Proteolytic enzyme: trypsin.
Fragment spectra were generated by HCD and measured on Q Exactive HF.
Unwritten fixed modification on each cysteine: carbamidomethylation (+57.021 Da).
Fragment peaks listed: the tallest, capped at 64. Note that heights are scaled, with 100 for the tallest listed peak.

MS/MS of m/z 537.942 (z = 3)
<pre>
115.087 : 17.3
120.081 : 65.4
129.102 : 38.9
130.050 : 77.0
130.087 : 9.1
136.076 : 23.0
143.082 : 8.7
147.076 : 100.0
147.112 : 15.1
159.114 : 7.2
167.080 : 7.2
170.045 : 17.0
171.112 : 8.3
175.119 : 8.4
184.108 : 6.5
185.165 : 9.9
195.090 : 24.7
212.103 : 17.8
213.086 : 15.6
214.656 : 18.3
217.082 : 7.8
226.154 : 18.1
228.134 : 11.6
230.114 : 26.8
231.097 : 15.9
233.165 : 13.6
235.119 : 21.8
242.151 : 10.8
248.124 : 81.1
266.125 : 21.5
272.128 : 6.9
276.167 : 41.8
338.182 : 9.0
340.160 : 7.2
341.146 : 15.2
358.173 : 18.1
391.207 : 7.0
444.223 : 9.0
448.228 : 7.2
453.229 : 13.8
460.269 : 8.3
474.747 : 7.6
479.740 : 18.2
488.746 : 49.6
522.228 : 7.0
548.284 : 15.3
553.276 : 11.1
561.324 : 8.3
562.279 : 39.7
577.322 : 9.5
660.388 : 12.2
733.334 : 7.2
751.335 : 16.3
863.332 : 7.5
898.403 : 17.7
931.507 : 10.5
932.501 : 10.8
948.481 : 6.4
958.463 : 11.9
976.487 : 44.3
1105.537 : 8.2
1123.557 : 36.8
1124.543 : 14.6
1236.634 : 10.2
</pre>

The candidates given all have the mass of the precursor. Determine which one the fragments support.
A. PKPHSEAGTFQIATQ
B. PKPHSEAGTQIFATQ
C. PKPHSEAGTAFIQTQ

C, PKPHSEAGTAFIQTQ. Matched b and y ions stand at 5 for A, 5 for B and 10 for C.

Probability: 0.95
Fragment annotation:
120.081	imm(F)
130.050	y1-NH3+
147.076	y1+
217.082	internal SE
226.154	b2+
230.114	y2-H2O+
231.097	y2-NH3+
235.119	internal PH
242.151	internal IQ
248.124	y2+
358.173	y3-H2O+
444.223	b9-H2O++
453.229	b9++
460.269	b4+
479.740	b10-H2O++
488.746	b10++
522.228	internal PHSEA
553.276	b11-H2O++
562.279	b11++
958.463	b10-H2O+
976.487	b10+
1105.537	b11-H2O+
1123.557	b11+
1236.634	b12+